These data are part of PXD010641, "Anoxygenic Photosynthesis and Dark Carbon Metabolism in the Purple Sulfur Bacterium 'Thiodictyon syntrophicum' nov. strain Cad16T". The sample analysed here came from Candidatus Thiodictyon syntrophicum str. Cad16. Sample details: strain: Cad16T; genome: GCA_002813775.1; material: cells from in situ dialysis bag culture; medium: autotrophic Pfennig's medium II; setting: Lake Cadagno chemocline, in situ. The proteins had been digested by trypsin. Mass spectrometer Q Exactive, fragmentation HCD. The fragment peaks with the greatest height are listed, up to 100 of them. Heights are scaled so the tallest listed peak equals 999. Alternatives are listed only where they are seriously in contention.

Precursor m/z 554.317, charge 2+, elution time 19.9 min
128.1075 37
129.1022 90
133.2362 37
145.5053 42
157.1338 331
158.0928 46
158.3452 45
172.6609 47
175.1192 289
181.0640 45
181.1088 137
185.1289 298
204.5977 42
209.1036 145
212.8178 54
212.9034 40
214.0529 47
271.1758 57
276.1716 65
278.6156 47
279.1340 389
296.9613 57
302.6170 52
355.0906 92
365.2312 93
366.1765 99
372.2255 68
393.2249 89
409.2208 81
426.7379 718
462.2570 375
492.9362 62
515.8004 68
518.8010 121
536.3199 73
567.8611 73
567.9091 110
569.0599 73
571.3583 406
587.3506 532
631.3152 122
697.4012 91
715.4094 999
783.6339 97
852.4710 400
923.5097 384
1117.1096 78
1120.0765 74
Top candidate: ALAHQGEILR, 99%
Modified residues: none | Formula: C48H82N16O14 | Calculated mass: 1106.6196 Da | Backbone bonds with an ion: 6 of 9 | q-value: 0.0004 | From protein: Alcohol dehydrogenase (THSYN_01175, A0A2K8U2A2) | Order not shown by the fragments: G6-L9
Peak labels:
  157.1338 a2
  158.0928 y1-NH3
  175.1192 y1
  181.1088 internal-AH-CO
  185.1289 b2
  209.1036 internal-AH
  271.1758 y2-NH3
  365.2312 a4
  393.2249 b4
  426.7379 y7^2
  462.2570 y8^2
  518.8010 y9^2
  587.3506 y5
  697.4012 y6-H2O
  715.4094 y6
  852.4710 y7
  923.5097 y8